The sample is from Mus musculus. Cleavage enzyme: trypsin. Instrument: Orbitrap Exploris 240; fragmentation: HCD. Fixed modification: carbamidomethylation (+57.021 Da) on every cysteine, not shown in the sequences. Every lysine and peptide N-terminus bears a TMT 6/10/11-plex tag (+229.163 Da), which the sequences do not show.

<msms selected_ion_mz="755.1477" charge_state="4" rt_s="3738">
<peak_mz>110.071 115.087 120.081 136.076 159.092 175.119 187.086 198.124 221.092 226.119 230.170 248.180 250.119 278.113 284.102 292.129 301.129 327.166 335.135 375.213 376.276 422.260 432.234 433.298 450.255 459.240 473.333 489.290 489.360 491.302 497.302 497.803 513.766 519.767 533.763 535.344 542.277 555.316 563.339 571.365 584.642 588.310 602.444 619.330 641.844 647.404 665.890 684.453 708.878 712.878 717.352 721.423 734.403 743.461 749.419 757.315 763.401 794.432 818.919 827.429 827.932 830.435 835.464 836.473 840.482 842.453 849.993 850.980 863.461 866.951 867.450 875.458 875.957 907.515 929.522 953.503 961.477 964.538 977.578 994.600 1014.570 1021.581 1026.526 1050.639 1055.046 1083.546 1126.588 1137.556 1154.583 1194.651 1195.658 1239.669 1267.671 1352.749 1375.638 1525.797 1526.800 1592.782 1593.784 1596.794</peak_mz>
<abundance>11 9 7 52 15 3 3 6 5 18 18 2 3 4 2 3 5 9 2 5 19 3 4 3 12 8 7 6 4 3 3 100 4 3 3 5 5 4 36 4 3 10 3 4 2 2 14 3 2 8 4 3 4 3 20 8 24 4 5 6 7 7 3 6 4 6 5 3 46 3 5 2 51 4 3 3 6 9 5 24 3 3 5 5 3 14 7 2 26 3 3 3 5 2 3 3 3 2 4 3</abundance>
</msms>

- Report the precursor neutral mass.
  Multiplying (m/z − 1.00728) by 4 gives a neutral mass of 3016.562 Da.

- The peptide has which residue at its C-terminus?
  Lysine, K.

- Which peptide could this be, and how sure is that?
  GYIWNYGALPQTWEDPHLRDK
Probability: 99%

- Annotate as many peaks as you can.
  110.071	Imm-H
136.076	Imm-Y
159.092	Imm-W
198.124	internal-PQ-CO
221.092	internal-YG
226.119	internal-PQ
230.170	cleaved tag
250.119	internal-NY-CO
278.113	internal-NY
292.129	internal-YGA
301.129	internal-WN
327.166	internal-PQT
335.135	internal-NYG
376.276	y1
422.260	a2
450.255	b2
489.290	y6-NH3²⁺
491.302	y2
497.803	y6²⁺
535.344	a3
555.316	y7²⁺
563.339	b3
619.330	internal-PHLRD
647.404	y3
712.878	y9²⁺
721.423	a4
743.461	y4-NH3
749.419	b4
757.315	internal-PQTWED
763.401	y10²⁺
818.919	y11-NH3²⁺
827.429	y11²⁺
827.932	y11²⁺ 13C
835.464	a5
863.461	b5
866.951	y12-H2O²⁺
867.450	y12-NH3²⁺
875.957	y12²⁺
977.578	y6-NH3
994.600	y6
1026.526	b6
1083.546	b7
1126.588	a8
1137.556	b8-NH3
1154.583	b8
1239.669	a9
1267.671	b9
1525.797	y10
1526.800	y10 13C

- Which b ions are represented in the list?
  b2, b3, b4, b5, b6, b7, b8 and b9.